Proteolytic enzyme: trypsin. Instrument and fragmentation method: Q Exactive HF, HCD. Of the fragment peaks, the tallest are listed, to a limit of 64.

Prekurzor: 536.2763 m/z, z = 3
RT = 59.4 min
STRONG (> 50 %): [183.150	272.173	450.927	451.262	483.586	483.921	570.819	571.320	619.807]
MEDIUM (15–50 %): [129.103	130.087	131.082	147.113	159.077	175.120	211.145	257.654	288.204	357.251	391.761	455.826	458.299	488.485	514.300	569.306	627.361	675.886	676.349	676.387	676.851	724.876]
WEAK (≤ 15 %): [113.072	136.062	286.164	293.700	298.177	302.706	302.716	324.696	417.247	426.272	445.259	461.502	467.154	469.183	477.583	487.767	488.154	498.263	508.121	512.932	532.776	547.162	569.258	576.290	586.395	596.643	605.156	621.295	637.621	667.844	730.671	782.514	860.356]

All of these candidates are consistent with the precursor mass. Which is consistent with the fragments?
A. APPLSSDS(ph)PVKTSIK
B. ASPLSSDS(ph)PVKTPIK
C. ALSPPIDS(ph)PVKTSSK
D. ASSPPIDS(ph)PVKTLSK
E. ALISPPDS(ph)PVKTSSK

Pick B, ASPLSSDS(ph)PVKTPIK.

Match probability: 95%
Annotated peaks: 147.113 y1+, 357.251 y3+, 458.299 y4+, 586.395 y5+, 293.700 y5++, 782.514 y7+, 391.761 y7++, 532.776 y9++, 576.290 y10++, 619.807 y11++, 676.349 y12++, 724.876 y13++, 483.586 y13+++, 159.077 b2+, 129.103 y1-H2O+, 130.087 y1-NH3+, 426.272 y8-H3PO4++, 570.819 y11-H3PO4++, 627.361 y12-H3PO4++, 675.886 y13-H3PO4++, 131.082 a2+, 298.177 int. SPL, 483.921 y13+++ isotope, 571.320 y11-H3PO4++ isotope, 676.387 y13-H3PO4++ isotope